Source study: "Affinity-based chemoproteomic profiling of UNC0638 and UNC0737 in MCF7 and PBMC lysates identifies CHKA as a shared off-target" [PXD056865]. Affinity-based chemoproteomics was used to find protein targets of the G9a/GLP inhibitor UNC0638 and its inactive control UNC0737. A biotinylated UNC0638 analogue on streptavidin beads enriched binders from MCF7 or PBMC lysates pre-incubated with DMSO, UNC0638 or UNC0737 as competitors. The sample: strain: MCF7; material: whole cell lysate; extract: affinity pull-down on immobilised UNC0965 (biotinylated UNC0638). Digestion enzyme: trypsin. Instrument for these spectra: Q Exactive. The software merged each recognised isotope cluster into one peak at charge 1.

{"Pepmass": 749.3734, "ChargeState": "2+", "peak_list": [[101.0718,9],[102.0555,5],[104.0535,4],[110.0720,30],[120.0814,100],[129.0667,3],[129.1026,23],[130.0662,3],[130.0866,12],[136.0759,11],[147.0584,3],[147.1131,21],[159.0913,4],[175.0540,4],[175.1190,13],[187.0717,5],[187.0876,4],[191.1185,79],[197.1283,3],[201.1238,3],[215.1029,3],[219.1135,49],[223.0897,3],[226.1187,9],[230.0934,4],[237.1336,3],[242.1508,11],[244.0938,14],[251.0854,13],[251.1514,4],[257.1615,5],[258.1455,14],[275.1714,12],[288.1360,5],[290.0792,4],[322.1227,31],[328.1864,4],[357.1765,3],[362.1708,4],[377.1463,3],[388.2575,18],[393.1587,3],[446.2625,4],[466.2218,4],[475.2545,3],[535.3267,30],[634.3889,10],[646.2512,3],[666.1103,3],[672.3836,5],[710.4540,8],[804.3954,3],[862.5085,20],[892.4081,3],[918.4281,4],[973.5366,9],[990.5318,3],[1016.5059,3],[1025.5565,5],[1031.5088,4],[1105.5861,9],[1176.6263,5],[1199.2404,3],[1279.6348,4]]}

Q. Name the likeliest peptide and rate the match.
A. AFCADQLDVFLQK (very strong)

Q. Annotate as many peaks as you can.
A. {"101.0718": "imm Q", "120.0814": "imm F", "129.1026": "y1-H2O", "130.0866": "y1-NH3", "147.0584": "internal CA-CO", "147.1131": "y1", "175.0540": "internal CA", "187.0717": "internal AD", "191.1185": "a2", "215.1029": "internal DV", "219.1135": "b2", "223.0897": "internal FC-CO", "242.1508": "internal QL", "244.0938": "internal DQ", "251.0854": "internal FC", "257.1615": "y2-H2O", "258.1455": "y2-NH3", "275.1714": "y2", "290.0792": "internal CAD", "322.1227": "b3", "328.1864": "internal LDV", "357.1765": "internal DQL", "362.1708": "internal DVF", "388.2575": "y3", "393.1587": "b4", "475.2545": "internal LDVF", "535.3267": "y4", "634.3889": "y5", "862.5085": "y7", "973.5366": "y8-NH3", "1105.5861": "y9", "1176.6263": "y10", "1279.6348": "y11"}

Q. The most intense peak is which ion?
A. m/z 120.0814 is imm F: the immonium ion of phenylalanine.

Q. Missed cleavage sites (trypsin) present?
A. Missed cleavages: none.

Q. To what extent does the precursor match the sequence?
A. Theory gives m/z 749.3740; the error is then -0.7 ppm.

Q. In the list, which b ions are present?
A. b2, b3 and b4.